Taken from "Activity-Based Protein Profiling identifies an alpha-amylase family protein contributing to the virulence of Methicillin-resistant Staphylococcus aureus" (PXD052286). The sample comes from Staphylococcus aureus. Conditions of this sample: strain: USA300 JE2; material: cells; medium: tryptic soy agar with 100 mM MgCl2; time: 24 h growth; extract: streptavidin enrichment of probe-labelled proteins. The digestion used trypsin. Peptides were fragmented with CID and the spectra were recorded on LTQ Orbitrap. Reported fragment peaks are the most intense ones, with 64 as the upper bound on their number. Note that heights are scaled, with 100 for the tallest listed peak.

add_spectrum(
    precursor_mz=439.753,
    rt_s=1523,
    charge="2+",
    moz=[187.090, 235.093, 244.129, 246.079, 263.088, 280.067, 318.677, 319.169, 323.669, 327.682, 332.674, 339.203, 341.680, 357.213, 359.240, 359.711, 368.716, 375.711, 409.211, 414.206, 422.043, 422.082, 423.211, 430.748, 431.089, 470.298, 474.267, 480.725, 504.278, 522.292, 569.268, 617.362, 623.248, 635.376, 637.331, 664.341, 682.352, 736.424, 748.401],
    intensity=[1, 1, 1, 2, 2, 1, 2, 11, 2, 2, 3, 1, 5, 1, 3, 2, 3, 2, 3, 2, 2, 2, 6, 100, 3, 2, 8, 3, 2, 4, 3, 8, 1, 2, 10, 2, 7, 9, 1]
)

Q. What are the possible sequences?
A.
* AATIIFDK - 99%

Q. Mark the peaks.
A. [(244.129, "b3"), (339.203, "b4-H2O"), (357.213, "b4"), (359.711, "y6-H2O(2+)"), (368.716, "y6(2+)"), (409.211, "y3"), (430.748, "precursor-H2O(2+)"), (470.298, "b5"), (504.278, "y4-H2O"), (522.292, "y4"), (617.362, "b6"), (635.376, "y5"), (736.424, "y6")]

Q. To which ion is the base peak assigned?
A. m/z 430.748 is precursor-H2O(2+): the whole peptide after loss of water.

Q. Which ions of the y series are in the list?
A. y3, y4, y5 and y6.

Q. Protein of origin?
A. pyridoxal kinase (thiD, A0AAU8WME3), residues 161 to 168 (shared; other genes: 3).

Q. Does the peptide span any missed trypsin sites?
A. No site was missed.